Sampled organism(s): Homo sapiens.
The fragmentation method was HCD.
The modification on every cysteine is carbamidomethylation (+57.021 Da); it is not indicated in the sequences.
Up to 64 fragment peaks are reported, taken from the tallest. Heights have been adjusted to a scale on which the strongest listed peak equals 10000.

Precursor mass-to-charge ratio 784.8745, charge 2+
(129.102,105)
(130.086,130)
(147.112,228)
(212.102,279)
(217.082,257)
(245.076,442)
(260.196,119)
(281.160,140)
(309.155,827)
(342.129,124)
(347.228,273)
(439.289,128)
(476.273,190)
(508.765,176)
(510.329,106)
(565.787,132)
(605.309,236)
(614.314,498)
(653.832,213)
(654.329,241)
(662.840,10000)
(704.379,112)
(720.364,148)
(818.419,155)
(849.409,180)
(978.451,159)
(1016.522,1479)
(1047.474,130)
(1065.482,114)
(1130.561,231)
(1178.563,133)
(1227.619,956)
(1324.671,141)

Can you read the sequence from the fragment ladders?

The uncharged mass of the precursor at m/z 784.8745 (2+) is 1567.734 Da.

y-ion series, C-terminus onward, starting at 19.018 (water plus a proton):
y1 147.112: +128.094 = K
y2 260.196: +113.084 = L/I
y3 347.228: +87.032 = S
y4 476.273: +129.045 = E
y5 605.309: +129.036 = E
y6 704.379: +99.070 = V
y7 818.419: +114.040 = N
y9 1016.522: +198.103 = a gap that could be P + T
y10 1130.561: +114.039 = N
y11 1227.619: +97.058 = P
y12 1324.671: +97.052 = P
Difference between MH+ and the last y ion: 244.07 = a gap that could be D + E, or M(+15.99) + P

b series from the N-terminal end, starting value H+ (1.007):
b2 245.076: +244.069 = a gap that could be D + E, or M(+15.99) + P
b3 342.129: +97.053 = P

Putting the steps together: [gap 244.069]PPN[gap 198.103]NVEESLK. This is not a full sequence. L = Leu or Ile.

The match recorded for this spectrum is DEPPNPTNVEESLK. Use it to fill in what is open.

244.069 = DE (calculated 244.070)
198.103 = PT (calculated 198.100)
Peptide mass: 1567.737 Da (calculated).

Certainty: very high, 99%
Fragment matches: 662.840 y12 2+ | 1016.522 y9 | 1227.619 y11 | 309.155 int. PPN | 614.314 y11 2+ | 245.076 b2 | 212.102 int. PN | 347.228 y3 | 217.082 a2 | 654.329 y12-NH3 2+ | 605.309 y5 | 1130.561 y10 | 147.112 y1 | 653.832 y12-H2O 2+ | 476.273 y4 | 508.765 y9 2+ | 818.419 y7 | 1324.671 y12 | 565.787 y10 2+ | 130.086 y1-NH3 | 342.129 b3 | 260.196 y2 | 704.379 y6 | 129.102 y1-H2O